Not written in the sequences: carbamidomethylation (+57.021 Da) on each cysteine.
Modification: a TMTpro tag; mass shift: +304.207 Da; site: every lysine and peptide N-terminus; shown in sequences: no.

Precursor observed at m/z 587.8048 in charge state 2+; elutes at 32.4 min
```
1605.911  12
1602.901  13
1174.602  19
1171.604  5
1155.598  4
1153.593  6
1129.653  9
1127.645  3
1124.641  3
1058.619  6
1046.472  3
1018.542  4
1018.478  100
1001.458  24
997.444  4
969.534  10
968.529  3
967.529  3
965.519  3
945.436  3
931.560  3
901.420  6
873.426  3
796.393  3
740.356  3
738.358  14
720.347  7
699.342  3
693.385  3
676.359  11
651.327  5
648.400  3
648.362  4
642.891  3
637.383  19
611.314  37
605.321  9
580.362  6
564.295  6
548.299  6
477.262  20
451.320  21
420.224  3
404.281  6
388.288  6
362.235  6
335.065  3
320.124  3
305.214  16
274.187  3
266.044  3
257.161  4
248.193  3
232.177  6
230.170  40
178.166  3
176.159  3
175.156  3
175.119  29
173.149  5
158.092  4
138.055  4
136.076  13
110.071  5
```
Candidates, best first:
1. GSDSSYVR	high, 99%
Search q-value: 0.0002; Source protein: Unconventional myosin-IXb (Myo9b, Q9QY06); Location: 665-672; Taxon: Mus musculus; Order not shown by the fragments: S2-D3
Peak identities:
imm Y 136.076
y1-NH3 158.092
y1 175.119
y2-NH3 257.161
y2 274.187
whole tag 305.214
b1 362.235
y3-NH3 420.224
b3 564.295
y5 611.314
b4 651.327
b5-H2O 720.347
b5 738.358
a6 873.426
b6 901.420
parent 1174.602

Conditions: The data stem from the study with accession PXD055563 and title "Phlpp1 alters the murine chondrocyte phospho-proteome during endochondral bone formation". The sample was prepared from Mus musculus. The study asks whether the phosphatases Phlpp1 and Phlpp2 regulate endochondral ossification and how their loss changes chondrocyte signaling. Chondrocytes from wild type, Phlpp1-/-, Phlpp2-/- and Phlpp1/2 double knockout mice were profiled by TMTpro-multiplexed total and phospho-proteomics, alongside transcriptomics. The sample: material: chondrocytes; extract: total protein (unenriched); fraction: 03. Enzyme used for proteolysis: trypsin. Tandem mass spectra were obtained on Orbitrap Fusion Lumos.